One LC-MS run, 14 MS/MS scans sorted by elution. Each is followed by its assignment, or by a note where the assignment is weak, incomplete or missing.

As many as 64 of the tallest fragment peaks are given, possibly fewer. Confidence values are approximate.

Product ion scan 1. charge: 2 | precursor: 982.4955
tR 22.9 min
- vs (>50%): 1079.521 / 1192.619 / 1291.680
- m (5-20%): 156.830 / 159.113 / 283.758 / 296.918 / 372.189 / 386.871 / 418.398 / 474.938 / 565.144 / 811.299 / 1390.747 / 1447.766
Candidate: SVDSQGVVIGYNNNQTLR
Match probability: 0.90
Fragment annotation: 1079.521 [y9]; 1192.619 [y10]; 1291.680 [y11]; 1390.747 [y12]; 1447.766 [y13]; 159.113 [a2]; 372.189 [internal SQGV]

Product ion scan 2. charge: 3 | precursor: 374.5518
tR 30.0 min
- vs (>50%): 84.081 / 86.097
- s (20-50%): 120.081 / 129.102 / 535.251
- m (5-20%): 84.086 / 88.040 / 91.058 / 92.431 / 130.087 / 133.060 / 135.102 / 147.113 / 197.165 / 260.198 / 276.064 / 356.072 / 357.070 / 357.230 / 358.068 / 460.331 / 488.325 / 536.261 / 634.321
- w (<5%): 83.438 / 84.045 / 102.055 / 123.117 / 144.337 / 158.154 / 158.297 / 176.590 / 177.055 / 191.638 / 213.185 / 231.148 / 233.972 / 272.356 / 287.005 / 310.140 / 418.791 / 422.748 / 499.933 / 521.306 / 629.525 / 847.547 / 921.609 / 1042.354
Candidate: KVFLVDC[+57.0215]LK
Match probability: 0.98
Fragment annotation: 147.113 [y1]; 260.198 [y2]; 535.251 [y4]; 634.321 [y5]; 488.325 [b4]; 129.102 [y1-H2O]; 130.087 [y1-NH3]; 357.230 [b3-H2O]; 460.331 [a4]; 84.081 [K-NH3 immonium]; 86.097 [L/I immonium]; 88.040 [D immonium]; 120.081 [F immonium]

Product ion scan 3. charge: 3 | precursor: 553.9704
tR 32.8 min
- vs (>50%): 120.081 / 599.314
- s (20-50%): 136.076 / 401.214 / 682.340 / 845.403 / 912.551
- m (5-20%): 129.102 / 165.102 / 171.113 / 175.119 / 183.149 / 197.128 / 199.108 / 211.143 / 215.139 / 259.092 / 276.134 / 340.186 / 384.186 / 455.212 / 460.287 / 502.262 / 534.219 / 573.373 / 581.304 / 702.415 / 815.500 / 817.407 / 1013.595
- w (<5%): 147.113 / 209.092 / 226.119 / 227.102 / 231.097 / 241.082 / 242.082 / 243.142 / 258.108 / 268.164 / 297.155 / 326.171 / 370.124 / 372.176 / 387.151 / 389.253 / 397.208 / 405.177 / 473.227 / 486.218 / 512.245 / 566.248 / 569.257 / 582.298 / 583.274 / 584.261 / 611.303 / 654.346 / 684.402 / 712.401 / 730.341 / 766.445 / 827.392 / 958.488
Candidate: FQEEITPIEIANKK
Match probability: 0.99
Fragment annotation: 147.113 [y1]; 389.253 [y3]; 460.287 [y4]; 573.373 [y5]; 702.415 [y6]; 815.500 [y7]; 912.551 [y8]; 1013.595 [y9]; 276.134 [b2]; 405.177 [b3]; 534.219 [b4]; 845.403 [b7]; 958.488 [b8]; 129.102 [y1-H2O]; 684.402 [y6-H2O]; 730.341 [b6-H2O]; 827.392 [b7-H2O]; 817.407 [a7]; 340.186 [internal PIE]; 372.176 [internal EEI]; 387.151 [internal QEE]; 473.227 [internal EEIT]; 120.081 [F immonium]

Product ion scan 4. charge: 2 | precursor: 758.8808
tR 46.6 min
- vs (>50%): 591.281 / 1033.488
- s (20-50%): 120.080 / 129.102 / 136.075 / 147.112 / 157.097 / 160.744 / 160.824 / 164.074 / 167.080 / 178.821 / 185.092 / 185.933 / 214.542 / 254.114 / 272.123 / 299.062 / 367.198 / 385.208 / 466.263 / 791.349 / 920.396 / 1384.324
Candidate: SPSLVLEEAPMSEK
Match probability: 0.99
Fragment annotation: 147.112 [y1]; 591.281 [y5]; 791.349 [y7]; 920.396 [y8]; 1033.488 [y9]; 185.092 [b2]; 272.123 [b3]; 385.208 [b4]; 129.102 [y1-H2O]; 167.080 [b2-H2O]; 254.114 [b3-H2O]; 367.198 [b4-H2O]; 466.263 [b5-H2O]; 157.097 [a2]

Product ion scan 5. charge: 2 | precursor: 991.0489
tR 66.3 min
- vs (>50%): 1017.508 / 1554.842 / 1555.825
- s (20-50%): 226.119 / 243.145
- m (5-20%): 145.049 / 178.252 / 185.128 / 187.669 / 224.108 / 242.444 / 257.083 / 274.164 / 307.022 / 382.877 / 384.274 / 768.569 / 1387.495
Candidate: ALNKPIVLDPVGC[+57.0215]SASALR
Match probability: 0.60
Fragment annotation: 1017.508 [y10]; 1554.842 [y15]; 185.128 [b2]

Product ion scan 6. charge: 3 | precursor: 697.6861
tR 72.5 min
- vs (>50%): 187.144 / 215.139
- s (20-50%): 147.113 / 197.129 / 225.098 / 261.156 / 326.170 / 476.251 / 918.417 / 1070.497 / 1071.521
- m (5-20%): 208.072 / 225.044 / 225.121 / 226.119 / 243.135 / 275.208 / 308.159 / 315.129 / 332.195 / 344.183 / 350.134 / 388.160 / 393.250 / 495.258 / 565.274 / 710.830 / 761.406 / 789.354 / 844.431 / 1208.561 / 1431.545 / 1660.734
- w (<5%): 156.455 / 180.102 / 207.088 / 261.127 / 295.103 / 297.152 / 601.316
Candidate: EITIEGQIHPESYVYANK
Match probability: 0.90
Fragment annotation: 147.113 [y1]; 261.156 [y2]; 332.195 [y3]; 495.258 [y4]; 844.431 [y7]; 243.135 [b2]; 344.183 [b3]; 225.121 [b2-H2O]; 326.170 [b3-H2O]; 215.139 [a2]; 315.129 [internal EGQ]

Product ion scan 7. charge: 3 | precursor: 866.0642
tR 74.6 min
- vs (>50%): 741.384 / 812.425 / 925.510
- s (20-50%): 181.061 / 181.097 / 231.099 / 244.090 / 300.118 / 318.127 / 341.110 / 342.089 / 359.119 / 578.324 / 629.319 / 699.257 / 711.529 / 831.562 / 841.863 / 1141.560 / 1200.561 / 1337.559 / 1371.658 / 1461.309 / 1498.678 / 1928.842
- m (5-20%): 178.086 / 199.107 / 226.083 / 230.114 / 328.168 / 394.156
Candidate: QDDQTEPTFYETSELAYSSTRK
Match probability: 0.90
Fragment annotation: 578.324 [y5]; 741.384 [y6]; 812.425 [y7]; 925.510 [y8]; 1371.658 [y12]; 244.090 [b2]; 359.119 [b3]; 226.083 [b2-H2O]; 341.110 [b3-H2O]; 342.089 [b3-NH3]; 699.257 [b6-H2O]; 181.097 [internal PT-H2O]; 199.107 [internal PT]; 230.114 [internal QT]; 231.099 [internal TE]; 300.118 [internal ETS-H2O]; 318.127 [internal ETS]

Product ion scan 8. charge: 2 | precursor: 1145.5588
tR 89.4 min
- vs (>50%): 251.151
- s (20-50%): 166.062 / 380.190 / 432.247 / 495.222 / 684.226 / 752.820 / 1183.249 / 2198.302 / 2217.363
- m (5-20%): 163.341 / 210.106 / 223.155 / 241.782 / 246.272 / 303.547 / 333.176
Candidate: IHEDWGTTPSAINHALDVADK
Match probability: 0.90
Fragment annotation: 333.176 [y3]; 432.247 [y4]; 251.151 [b2]; 380.190 [b3]; 495.222 [b4]; 223.155 [a2]

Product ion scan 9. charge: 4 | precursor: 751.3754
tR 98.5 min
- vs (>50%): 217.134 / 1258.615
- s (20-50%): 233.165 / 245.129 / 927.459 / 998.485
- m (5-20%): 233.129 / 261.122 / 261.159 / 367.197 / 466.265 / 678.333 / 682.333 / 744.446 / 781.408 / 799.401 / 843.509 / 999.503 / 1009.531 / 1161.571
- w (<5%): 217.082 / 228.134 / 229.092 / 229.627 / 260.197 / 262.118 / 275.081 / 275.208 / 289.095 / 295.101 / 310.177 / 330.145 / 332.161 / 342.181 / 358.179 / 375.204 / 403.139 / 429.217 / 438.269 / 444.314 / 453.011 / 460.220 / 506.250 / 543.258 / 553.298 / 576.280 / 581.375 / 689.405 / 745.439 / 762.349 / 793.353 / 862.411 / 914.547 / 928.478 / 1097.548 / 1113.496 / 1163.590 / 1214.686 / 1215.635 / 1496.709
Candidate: LFNC[+57.0215]QFANVQAHSGSQANNAVYHALLK
Match probability: 0.90
Fragment annotation: 260.197 [y2]; 444.314 [y4]; 581.375 [y5]; 744.446 [y6]; 843.509 [y7]; 914.547 [y8]; 261.159 [b2]; 375.204 [b3]; 1161.571 [y22-H2O^2]; 358.179 [b3-NH3]; 233.165 [a2]
Likely interfering peptide: FPPYAGAGFEVGYK, charge 2, m/z 751.87; its peaks: 245.129 [b2]; 310.177 [y2]; 342.181 [b3]; 367.197 [y3]; 466.265 [y4]; 576.280 [b5]; 799.401 [y7]; 927.459 [y9]; 1258.615 [y12]

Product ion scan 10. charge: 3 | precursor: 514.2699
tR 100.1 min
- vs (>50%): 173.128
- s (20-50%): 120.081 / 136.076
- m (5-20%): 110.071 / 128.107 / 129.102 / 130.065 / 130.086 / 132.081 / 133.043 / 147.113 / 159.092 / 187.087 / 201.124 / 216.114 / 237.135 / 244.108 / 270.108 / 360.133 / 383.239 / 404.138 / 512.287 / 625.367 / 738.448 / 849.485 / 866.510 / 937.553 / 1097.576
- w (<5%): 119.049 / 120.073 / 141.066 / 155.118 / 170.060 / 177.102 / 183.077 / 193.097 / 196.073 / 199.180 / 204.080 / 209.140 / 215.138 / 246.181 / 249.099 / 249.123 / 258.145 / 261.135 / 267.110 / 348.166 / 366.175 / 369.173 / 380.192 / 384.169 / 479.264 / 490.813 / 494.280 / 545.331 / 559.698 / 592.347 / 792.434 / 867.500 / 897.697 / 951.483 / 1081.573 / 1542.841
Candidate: TVGWC[+57.0215]AQLLEHVK
Match probability: 0.99
Fragment annotation: 147.113 [y1]; 246.181 [y2]; 383.239 [y3]; 512.287 [y4]; 625.367 [y5]; 738.448 [y6]; 866.510 [y7]; 937.553 [y8]; 1097.576 [y9]; 201.124 [b2]; 258.145 [b3]; 129.102 [y1-H2O]; 130.086 [y1-NH3]; 849.485 [y7-NH3]; 173.128 [a2]; 209.140 [internal HV-CO]; 216.114 [internal GW-CO]; 237.135 [internal HV]; 244.108 [internal GW]; 249.099 [internal EH-H2O]; 267.110 [internal EH]; 348.166 [internal EHV-H2O]; 360.133 [internal C[+57.0215]AQ]; 366.175 [internal EHV]; 380.192 [internal LEH]; 404.138 [internal GWC[+57.0215]]; 479.264 [internal LEHV]; 110.071 [H immonium]; 133.043 [C(cam) immonium]; 159.092 [W immonium]

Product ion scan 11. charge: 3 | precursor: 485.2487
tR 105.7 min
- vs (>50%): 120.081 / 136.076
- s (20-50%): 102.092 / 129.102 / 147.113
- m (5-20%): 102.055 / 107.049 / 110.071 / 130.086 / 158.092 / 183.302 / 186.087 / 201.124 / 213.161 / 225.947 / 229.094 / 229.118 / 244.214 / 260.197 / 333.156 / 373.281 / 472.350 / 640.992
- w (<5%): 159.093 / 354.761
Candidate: NAFENNYEVLLK
Match probability: 0.99
Fragment annotation: 147.113 [y1]; 260.197 [y2]; 373.281 [y3]; 472.350 [y4]; 186.087 [b2]; 333.156 [b3]; 129.102 [y1-H2O]; 130.086 [y1-NH3]; 158.092 [a2]; 201.124 [internal EV-CO]; 213.161 [internal VL]; 229.094 [internal NN]; 229.118 [internal EV]; 102.055 [E immonium]; 120.081 [F immonium]; 136.076 [Y immonium]

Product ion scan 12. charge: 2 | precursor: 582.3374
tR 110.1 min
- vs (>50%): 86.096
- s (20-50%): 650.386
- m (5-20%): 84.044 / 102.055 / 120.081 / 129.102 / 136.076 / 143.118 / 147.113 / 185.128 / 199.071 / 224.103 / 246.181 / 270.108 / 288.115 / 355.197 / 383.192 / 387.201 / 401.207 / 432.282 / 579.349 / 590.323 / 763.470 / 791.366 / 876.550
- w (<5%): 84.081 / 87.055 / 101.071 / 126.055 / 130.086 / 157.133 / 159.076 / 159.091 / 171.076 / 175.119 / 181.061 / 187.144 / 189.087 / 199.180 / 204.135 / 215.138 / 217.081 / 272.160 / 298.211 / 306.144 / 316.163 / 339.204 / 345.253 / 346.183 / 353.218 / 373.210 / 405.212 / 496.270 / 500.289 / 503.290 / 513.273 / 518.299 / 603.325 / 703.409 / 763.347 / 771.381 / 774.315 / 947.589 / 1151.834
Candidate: ESAIIAFSVVK
Match probability: 0.50
Not ruled out: ESALIAFSVVK (confidence 0.50)
The I/L forms fit the peaks equally well.
Fragment annotation (best match): 147.113 [y1]; 246.181 [y2]; 345.253 [y3]; 432.282 [y4]; 579.349 [y5]; 650.386 [y6]; 763.470 [y7]; 876.550 [y8]; 947.589 [y9]; 217.081 [b2]; 288.115 [b3]; 401.207 [b4]; 129.102 [y1-H2O]; 130.086 [y1-NH3]; 199.071 [b2-H2O]; 270.108 [b3-H2O]; 383.192 [b4-H2O]; 496.270 [b5-H2O]; 102.055 [a1]; 189.087 [a2]; 373.210 [a4]; 157.133 [internal AI-CO]; 159.076 [internal SA]; 185.128 [internal AI]; 272.160 [internal SAI]; 298.211 [internal AII]; 306.144 [internal AFS]; 405.212 [internal AFSV]; 84.044 [E-H2O immonium]; 84.081 [K-NH3 immonium]; 86.096 [L/I immonium]; 120.081 [F immonium]
Likely interfering peptide: QRLDYDFTLSLTNR, charge 3, m/z 581.30; its peaks: 175.119 [y1]; 503.290 [y4]; 590.323 [y5]; 703.409 [y6]; 791.366 [b6]

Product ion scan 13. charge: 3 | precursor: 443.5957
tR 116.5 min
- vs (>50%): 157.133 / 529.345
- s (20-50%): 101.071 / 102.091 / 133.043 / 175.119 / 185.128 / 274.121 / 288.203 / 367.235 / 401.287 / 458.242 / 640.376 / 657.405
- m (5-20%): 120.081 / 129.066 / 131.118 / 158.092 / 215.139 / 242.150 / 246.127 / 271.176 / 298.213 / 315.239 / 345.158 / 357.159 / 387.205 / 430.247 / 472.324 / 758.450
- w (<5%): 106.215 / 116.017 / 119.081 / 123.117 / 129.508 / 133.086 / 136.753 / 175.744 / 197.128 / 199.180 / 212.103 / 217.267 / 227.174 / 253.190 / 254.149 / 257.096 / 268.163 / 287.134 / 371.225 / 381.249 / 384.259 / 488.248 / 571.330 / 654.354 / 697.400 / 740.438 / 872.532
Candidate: LALC[+57.0215]ITQGALLR
Match probability: 0.99
Fragment annotation: 175.119 [y1]; 288.203 [y2]; 401.287 [y3]; 472.324 [y4]; 529.345 [y5]; 657.405 [y6]; 758.450 [y7]; 185.128 [b2]; 298.213 [b3]; 458.242 [b4]; 571.330 [b5]; 158.092 [y1-NH3]; 271.176 [y2-NH3]; 384.259 [y3-NH3]; 640.376 [y6-NH3]; 740.438 [y7-H2O]; 157.133 [a2]; 430.247 [a4]; 129.066 [internal GA]; 197.128 [internal IT-H2O]; 199.180 [internal LL-CO]; 215.139 [internal IT]; 227.174 [internal LL]; 242.150 [internal GAL]; 246.127 [internal LC[+57.0215]-CO]; 274.121 [internal LC[+57.0215]]; 287.134 [internal TQG]; 345.158 [internal ALC[+57.0215]]; 387.205 [internal LC[+57.0215]I]; 101.071 [Q immonium]; 133.043 [C(cam) immonium]

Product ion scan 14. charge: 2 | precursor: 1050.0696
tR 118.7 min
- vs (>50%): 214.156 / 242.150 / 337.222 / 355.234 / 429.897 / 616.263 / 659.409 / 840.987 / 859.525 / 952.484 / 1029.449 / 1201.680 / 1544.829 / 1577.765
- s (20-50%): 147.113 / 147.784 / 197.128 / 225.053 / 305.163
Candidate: QLISNNEVENVSIGQTLIK
Match probability: 0.90
Fragment annotation: 147.113 [y1]; 659.409 [y6]; 859.525 [y8]; 1201.680 [y11]; 242.150 [b2]; 355.234 [b3]; 337.222 [b3-H2O]; 214.156 [a2]

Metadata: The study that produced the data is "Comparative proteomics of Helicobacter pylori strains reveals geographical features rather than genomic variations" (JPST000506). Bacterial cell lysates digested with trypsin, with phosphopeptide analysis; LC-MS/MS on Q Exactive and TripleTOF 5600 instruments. Sample conditions: organism: Helicobacter pylori. The proteins had been digested by trypsin.